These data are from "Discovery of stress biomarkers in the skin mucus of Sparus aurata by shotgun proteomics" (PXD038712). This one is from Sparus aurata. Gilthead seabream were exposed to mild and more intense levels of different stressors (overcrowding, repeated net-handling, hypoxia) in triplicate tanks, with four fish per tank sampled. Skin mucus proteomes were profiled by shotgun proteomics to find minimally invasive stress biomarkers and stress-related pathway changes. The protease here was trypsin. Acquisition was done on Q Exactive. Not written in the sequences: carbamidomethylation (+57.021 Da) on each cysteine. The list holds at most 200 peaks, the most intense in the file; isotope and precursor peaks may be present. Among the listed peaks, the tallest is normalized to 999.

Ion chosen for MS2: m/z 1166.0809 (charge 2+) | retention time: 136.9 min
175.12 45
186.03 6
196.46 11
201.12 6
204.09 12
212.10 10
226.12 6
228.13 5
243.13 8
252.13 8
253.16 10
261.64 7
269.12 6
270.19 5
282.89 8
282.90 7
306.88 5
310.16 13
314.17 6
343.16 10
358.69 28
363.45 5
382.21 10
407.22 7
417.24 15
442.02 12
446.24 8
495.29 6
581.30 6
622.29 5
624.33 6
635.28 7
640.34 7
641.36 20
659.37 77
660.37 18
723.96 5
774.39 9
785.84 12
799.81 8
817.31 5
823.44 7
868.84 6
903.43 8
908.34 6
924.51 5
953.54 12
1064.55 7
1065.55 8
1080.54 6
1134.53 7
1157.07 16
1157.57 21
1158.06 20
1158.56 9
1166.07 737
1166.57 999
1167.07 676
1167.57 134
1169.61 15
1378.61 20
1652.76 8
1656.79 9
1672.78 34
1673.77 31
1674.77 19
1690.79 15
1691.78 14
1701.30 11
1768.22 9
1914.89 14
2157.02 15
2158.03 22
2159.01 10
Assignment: IRELEAQISEMQEDLELER
P(correct): 99%
Chemical formula: C97H163N27O37S
Theoretical neutral mass: 2330.1424 Da
Bond coverage: 9 of 18
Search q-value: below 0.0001
Protein: Myosin-9 (MYH9, A0A671YDP7)
Location: 1132-1150
Neutral mass: 2330.147 Da
Residues the ladder does not order: I1-R2, E3-E5, A6-I8, S9-E10, M11-Q12, L15-E16, L17-E18
Fragment matches: 175.12 y_1 +R, 417.24 y_3 +LE, 659.37 y_5 +LE, 774.39 y_6 +D, 903.43 y_7 +E, 1378.61 y_11, 1690.79 y_14 +AQI, 270.19 b_2 +IR, 641.36 b_5 +ELE, 953.54 b_8 +AQI, 1169.61 b_10 +SE, 1672.78 b_14, 1914.89 b_16 +LE, 2157.02 b_18 +LE, 253.16 b_2-NH3, 382.21 b_3-NH3, 495.29 b_4-NH3, 624.33 b_5-NH3, 823.44 b_7-NH3, 1157.07 precursor-H2O++, 1166.07 precursor++, 201.12 internal-IS, 243.13 internal-EL, 314.17 internal-LEA, 660.37 y_5 isotope, 1157.57 precursor-H2O++ isotope, 1158.06 precursor-H2O++ 2nd isotope, 1158.56 precursor-H2O++ 3rd isotope, 1166.57 precursor++ isotope, 1167.07 precursor++ 2nd isotope, 1167.57 precursor++ 3rd isotope, 1673.77 b_14 isotope, 1674.77 b_14 2nd isotope, 1691.78 y_14 isotope, 2158.03 b_18 isotope